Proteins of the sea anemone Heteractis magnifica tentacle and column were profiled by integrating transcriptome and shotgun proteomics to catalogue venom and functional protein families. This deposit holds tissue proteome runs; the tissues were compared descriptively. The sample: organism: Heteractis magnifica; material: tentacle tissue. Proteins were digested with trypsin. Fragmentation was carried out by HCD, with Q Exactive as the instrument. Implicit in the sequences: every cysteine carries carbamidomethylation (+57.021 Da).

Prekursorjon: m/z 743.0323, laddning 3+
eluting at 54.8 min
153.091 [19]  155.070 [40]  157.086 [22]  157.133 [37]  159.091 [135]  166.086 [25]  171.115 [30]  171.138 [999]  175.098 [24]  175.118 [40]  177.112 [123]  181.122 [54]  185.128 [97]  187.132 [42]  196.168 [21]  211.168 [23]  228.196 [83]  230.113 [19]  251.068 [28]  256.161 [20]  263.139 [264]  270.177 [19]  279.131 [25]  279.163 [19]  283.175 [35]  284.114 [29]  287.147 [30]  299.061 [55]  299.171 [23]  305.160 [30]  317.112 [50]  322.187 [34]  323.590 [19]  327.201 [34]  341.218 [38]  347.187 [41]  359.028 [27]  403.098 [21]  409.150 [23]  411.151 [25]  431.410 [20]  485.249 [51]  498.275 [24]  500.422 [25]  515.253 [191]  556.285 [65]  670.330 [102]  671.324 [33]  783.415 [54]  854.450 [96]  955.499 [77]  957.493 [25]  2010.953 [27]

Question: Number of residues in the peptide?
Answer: Residue count: 21.

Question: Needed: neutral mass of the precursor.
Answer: 2226.075 Da, from (m/z − 1.00728) × 3.

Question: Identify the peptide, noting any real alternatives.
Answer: IAVGVDNESGGSWTALNAYFR, 0.99

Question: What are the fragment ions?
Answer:
mz,ion
175.118,y1
322.187,y2
485.249,y3
556.285,y4
670.330,y5
783.415,y6
854.450,y7
955.499,y8
185.128,b2
341.218,b4
305.160,y2-NH3
157.133,a2
299.171,int. ALN
327.201,int. AVGV
159.091,imm W

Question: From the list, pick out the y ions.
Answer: y1, y2, y3, y4, y5, y6, y7 and y8.

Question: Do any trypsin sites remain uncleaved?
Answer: Missed sites: 0.

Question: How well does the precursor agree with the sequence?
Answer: The expected m/z is 743.0308, making the error +2.0 ppm.

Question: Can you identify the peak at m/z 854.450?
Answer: Identity of m/z 854.450: y7 - the last 7 residues (ALNAYFR), charge 1+.